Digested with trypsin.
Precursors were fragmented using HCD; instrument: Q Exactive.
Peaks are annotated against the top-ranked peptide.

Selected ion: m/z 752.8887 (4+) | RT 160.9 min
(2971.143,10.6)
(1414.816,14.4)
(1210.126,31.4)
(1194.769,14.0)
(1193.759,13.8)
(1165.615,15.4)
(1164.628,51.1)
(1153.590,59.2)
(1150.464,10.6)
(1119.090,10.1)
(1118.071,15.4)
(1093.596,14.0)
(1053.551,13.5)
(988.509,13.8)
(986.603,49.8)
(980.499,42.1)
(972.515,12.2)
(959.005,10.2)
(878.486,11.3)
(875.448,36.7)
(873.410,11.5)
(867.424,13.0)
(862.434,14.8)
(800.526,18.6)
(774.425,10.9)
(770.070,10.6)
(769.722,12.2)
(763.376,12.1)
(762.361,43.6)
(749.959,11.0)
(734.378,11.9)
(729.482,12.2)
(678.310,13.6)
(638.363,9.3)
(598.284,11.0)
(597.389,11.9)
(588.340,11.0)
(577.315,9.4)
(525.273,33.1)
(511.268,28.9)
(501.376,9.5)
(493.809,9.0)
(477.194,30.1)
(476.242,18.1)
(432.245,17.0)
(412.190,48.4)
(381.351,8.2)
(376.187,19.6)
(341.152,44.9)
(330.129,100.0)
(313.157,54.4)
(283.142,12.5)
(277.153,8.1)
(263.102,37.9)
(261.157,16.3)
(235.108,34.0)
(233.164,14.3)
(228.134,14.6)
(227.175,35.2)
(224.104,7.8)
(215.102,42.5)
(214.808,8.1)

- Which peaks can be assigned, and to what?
  501.376 (y4) | 729.482 (y6 +VE) | 800.526 (y7 +A) | 986.603 (y8 +W) | 493.809 (y8^2) | 1053.551 (y17^2) | 1118.071 (y18^2 +E) | 1153.590 (y19^2 +A) | 1210.126 (y20^2 +I) | 215.102 (b2 +DV) | 330.129 (b3 +D) | 477.194 (b4 +F) | 376.187 (int DFI)

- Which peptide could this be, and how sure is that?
  DVDFIIAEYYEHVEEAVWAVELLKK (0.99)